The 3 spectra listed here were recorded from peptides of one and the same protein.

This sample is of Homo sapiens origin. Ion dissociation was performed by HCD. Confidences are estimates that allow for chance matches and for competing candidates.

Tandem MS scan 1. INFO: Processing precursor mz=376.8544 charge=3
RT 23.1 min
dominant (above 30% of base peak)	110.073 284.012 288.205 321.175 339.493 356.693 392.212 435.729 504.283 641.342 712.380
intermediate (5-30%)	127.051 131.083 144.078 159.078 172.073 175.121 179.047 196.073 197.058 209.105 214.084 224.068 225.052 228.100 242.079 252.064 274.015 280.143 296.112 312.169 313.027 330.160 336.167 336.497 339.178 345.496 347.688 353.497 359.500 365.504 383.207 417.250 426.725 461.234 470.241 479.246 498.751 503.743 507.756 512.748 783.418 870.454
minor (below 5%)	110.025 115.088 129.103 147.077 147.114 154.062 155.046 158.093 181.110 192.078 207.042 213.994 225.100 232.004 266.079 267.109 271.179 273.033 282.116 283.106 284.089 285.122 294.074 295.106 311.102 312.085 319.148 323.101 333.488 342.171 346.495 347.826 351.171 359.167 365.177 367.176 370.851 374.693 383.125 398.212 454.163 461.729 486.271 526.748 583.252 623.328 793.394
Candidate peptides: {"NGSSAAHSEIR": "99%"}
Identified fragments: 110.07 (immonium H), 131.08 (int(SA-CO)), 144.08 (a2), 154.06 (b2-H2O), 155.05 (b2-NH3), 158.09 (y1-NH3), 159.08 (int(SA)), 172.07 (b2), 175.12 (y1), 181.11 (int(AH-CO)), 209.11 (int(AH)), 225.10 (int(HS)), 242.08 (b3-NH3), 271.18 (y2-NH3), 280.14 (int(AAH)), 288.21 (y2), 312.17 (y5-H2O++), 321.18 (y5++), 347.69 (y6-H2O++), 356.69 (y6++), 367.18 (int(SAAH)), 370.85 (p-H2O+++), 383.21 (y7-H2O++), 392.21 (y7++), 417.25 (y3), 426.73 (y8-H2O++), 435.73 (y8++), 470.24 (y9-H2O++), 479.25 (y9++), 486.27 (y4-H2O), 498.75 (y10-H2O++), 504.28 (y4), 507.76 (y10++), 623.33 (y5-H2O), 641.34 (y5), 712.38 (y6), 783.42 (y7), 870.45 (y8)

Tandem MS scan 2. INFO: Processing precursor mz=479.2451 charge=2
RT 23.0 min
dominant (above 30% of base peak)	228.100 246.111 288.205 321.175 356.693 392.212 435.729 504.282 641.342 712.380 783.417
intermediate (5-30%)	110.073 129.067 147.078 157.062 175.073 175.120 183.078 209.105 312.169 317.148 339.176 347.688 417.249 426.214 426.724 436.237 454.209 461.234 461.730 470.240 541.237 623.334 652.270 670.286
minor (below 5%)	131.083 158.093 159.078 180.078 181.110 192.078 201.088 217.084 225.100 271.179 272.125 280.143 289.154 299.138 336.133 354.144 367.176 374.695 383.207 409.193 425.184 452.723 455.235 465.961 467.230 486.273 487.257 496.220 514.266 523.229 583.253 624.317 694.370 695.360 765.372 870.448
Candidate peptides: {"SSAAHSEIR": "99%"}
Identified fragments: 110.07 (immonium H), 131.08 (int(SA-CO)), 147.08 (a2), 157.06 (b2-H2O), 158.09 (y1-NH3), 159.08 (int(SA)), 175.07 (b2), 175.12 (y1), 181.11 (int(AH-CO)), 209.11 (int(AH)), 217.08 (int(SE)), 225.10 (int(HS)), 228.10 (b3-H2O), 246.11 (b3), 271.18 (y2-NH3), 280.14 (int(AAH)), 288.21 (y2), 289.15 (a4), 299.14 (b4-H2O), 312.17 (y5-H2O++), 317.15 (b4), 321.18 (y5++), 336.13 (int(HSE-H2O)), 347.69 (y6-H2O++), 354.14 (int(HSE)), 356.69 (y6++), 367.18 (int(SAAH)), 383.21 (y7-H2O++), 392.21 (y7++), 417.25 (y3), 425.18 (int(AHSE)), 426.21 (a5), 426.72 (y8-H2O++), 435.73 (y8++), 454.21 (b5), 467.23 (int(HSEI)), 470.24 (p-H2O++), 486.27 (y4-H2O), 487.26 (y4-NH3), 504.28 (y4), 523.23 (b6-H2O), 541.24 (b6), 623.33 (y5-H2O), 624.32 (y5-NH3), 641.34 (y5), 652.27 (b7-H2O), 670.29 (b7), 694.37 (y6-H2O), 695.36 (y6-NH3), 712.38 (y6), 783.42 (y7), 870.45 (y8)

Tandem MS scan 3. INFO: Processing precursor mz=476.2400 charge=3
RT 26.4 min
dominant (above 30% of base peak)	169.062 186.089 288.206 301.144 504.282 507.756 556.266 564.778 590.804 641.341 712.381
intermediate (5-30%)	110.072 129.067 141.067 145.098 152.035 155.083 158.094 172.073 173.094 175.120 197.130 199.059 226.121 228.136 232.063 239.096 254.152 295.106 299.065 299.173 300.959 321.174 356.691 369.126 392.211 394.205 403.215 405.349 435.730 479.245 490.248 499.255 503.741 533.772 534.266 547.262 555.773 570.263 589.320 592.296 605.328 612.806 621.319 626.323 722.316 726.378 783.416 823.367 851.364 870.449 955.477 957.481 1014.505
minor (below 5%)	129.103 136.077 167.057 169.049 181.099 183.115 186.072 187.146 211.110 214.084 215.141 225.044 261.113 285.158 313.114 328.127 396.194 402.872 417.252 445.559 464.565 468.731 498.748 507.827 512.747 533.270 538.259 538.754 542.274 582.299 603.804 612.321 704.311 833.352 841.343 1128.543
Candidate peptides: {"GQLNGSSAAHSEIR": "90%"}
Identified fragments: 110.07 (immonium H), 158.09 (a2), 169.06 (b2-NH3), 172.07 (int(NG)), 175.12 (y1), 186.09 (b2), 228.14 (int(LN)), 285.16 (int(LNG)), 288.21 (y2), 299.17 (b3), 321.17 (y5++), 356.69 (y6++), 392.21 (y7++), 396.19 (b4-NH3), 417.25 (y3), 435.73 (y8++), 479.25 (y9++), 498.75 (y10-H2O++), 504.28 (y4), 507.76 (y10++), 555.77 (y11-H2O++), 556.27 (y11-NH3++), 564.78 (y11++), 570.26 (b12++), 612.32 (y12-H2O++), 612.81 (y12-NH3++), 621.32 (y12++), 641.34 (y5), 712.38 (y6), 783.42 (y7), 870.45 (y8), 957.48 (y9), 1014.51 (y10), 1128.54 (y11)

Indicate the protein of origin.
Protein FAM118B (FAM118B, Q9BPY3).

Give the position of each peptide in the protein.
GQLNGSSAAHSEIR (334-347), NGSSAAHSEIR (337-347), SSAAHSEIR (339-347).

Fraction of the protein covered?
The peptides include 14 of the 351 residues of the protein (4%).